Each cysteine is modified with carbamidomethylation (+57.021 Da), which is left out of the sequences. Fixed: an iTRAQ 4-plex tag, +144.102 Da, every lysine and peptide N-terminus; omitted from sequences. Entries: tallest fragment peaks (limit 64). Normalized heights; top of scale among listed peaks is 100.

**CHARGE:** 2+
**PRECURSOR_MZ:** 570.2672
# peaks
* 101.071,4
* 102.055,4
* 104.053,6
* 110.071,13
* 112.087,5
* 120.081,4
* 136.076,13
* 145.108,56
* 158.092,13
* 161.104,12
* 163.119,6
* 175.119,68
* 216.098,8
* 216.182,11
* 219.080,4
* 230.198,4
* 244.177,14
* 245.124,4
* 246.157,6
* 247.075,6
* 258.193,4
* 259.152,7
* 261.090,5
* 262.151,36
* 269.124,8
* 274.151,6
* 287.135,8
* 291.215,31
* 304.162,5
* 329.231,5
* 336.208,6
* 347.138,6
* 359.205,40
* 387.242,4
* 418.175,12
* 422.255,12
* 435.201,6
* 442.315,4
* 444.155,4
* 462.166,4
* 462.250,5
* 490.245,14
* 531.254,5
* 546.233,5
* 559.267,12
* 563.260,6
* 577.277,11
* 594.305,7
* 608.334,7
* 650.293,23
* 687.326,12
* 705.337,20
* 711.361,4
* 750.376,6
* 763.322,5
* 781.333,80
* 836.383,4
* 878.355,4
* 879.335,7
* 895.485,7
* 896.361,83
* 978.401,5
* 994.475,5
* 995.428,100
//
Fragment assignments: 175.119 y(1), 304.162 y(2), 435.201 y(3), 563.260 y(4), 650.293 y(5), 781.333 y(6), 896.361 y(7), 244.177 b(1), 359.205 b(2), 490.245 b(3), 577.277 b(4), 705.337 b(5), 836.383 b(6), 158.092 y(1)-NH3, 287.135 y(2)-NH3, 418.175 y(3)-NH3, 546.233 y(4)-NH3, 763.322 y(6)-H2O, 878.355 y(7)-H2O, 879.335 y(7)-NH3, 559.267 b(4)-H2O, 687.326 b(5)-H2O, 216.182 a(1), 462.250 a(3), 216.098 int. SQ, 219.080 int. MS, 247.075 int. DM, 261.090 int. ME, 347.138 int. MSQ, 462.166 int. DMSQ, 101.071 immonium Q, 102.055 immonium E, 104.053 immonium M, 112.087 immonium R-NH3, 145.108 tag ion
Rank 1: VDMSQMER, firm
Calculated mass: 1138.5233 Da | Error: -3.0 ppm | Explained intensity: 63% | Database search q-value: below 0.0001 | Protein match: Glutamine-rich protein 2 (Qrich2, Q3V2A7) | Neutral mass: 1138.520 Da | Residues the ladder does not order: none

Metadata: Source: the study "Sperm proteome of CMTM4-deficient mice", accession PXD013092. The sample material stems from Mus musculus. Conditions of this sample: material: sperm; itraq mix: Cmtm4 knockout and wild type. The protease used was trypsin. Acquisition instrument: Q Exactive.